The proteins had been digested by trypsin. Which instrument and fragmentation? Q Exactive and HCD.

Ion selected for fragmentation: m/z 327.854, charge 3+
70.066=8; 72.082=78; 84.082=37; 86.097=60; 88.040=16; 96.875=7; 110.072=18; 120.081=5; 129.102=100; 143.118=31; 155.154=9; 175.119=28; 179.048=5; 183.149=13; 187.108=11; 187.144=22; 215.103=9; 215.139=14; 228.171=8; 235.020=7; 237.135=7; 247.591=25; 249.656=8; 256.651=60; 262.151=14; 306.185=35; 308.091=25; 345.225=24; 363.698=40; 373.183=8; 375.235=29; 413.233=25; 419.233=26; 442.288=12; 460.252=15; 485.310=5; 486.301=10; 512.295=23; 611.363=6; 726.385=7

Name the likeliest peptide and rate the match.
1. [Carbamidomethyl]-VVDVHISR - 85%
2. something unlisted - 15%

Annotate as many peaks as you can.
  72.082 V immonium
  86.097 L/I immonium
  88.040 D immonium
  110.072 H immonium
  129.102 a1
  175.119 y1
  187.108 internal-VD-28
  215.103 internal-VD
  228.171 a2
  237.135 internal-VH
  256.651 y4(2+)
  262.151 y2
  306.185 y5(2+)
  363.698 y6(2+)
  375.235 y3
  413.233 y7(2+)
  512.295 y4
  611.363 y5
  726.385 y6